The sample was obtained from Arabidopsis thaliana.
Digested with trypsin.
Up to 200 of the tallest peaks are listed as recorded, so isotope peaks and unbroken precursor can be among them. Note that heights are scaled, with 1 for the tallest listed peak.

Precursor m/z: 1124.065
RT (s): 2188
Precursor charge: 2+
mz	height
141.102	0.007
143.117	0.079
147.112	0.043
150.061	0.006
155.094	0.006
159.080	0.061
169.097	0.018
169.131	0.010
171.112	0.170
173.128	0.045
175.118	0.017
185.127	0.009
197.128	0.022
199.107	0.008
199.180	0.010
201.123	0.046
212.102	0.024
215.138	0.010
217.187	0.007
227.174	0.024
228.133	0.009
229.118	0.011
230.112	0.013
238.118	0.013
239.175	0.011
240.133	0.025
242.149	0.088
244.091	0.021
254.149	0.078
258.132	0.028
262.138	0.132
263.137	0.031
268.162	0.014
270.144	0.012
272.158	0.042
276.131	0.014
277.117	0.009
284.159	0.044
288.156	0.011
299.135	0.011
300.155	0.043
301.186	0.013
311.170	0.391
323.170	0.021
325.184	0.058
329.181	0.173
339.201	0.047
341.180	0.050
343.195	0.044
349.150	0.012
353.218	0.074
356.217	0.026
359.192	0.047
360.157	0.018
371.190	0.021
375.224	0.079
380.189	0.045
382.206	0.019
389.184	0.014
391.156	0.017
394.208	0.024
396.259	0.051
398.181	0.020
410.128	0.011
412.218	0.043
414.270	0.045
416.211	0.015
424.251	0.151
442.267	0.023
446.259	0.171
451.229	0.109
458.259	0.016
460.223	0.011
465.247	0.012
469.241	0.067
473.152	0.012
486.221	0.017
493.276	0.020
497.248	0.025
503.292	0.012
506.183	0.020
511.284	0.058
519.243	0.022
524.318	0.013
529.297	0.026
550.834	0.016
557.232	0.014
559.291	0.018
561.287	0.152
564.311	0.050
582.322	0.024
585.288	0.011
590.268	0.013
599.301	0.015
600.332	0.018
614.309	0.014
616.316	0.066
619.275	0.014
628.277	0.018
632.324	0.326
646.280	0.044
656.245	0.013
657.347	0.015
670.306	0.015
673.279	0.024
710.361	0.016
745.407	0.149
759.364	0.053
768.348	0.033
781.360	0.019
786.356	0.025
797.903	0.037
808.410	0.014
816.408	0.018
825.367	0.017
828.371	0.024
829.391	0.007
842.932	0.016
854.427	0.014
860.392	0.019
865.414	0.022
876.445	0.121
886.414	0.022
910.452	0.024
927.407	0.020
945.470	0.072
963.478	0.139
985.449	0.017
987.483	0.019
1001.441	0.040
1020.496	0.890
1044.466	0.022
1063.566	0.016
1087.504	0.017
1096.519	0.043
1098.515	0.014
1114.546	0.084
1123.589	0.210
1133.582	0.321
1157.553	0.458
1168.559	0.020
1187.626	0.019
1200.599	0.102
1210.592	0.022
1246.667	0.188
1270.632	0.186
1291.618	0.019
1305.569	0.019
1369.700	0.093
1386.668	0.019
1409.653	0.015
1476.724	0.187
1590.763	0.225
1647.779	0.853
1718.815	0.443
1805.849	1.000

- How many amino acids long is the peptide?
  Its length is 23 residues.

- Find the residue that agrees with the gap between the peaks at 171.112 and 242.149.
  Taking the difference yields 71.037, in agreement with alanine (A), residue mass 71.037.

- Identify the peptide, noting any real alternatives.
  AVASISAGNDDLIGSMIADAIDK
Reliability: 99%

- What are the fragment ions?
  y18+: 1805.849
y10+: 1020.496
y16+: 1647.779
y17+: 1718.815
b4-H2O+: 311.170
y6+: 632.324
y11+: 1133.582
y15+: 1590.763
y12+: 1246.667
y14+: 1476.724
b4+: 329.181
y4+: 446.259
b2+: 171.112
y5+: 561.287
b5-H2O+: 424.251
y7+: 745.407
y9+: 963.478
y2+: 262.138
y8+: 876.445
b3+: 242.149
a2+: 143.117
y3+: 375.224
internal ASI-H2O: 254.149
y9-H2O+: 945.470
b6-H2O+: 511.284
internal ASIS: 359.192
internal SI: 201.123
internal SI-CO: 173.128
a5+: 414.270
y1+: 147.112
b12-H2O+: 1096.519
internal IAD: 300.155
internal ASI: 272.158
b11+: 1001.441
b6+: 529.297
b7-H2O+: 582.322
internal LI: 227.174
b5+: 442.267
b10+: 886.414
b13-NH3+: 1210.592
internal IADA: 371.190
b7+: 600.332
b8+: 657.347
y6-H2O+: 614.309
internal IGSM: 389.184
a4+: 301.186
internal SIS-H2O: 270.144
internal SIS: 288.156
internal DL: 229.118
internal LI-CO: 199.180
internal IA: 185.127

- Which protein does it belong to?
  Chaperonin 60 subunit alpha 1, chloroplastic (CPN60A1, P21238), residues 190 to 212; the same sequence is also encoded elsewhere (other genes: 1).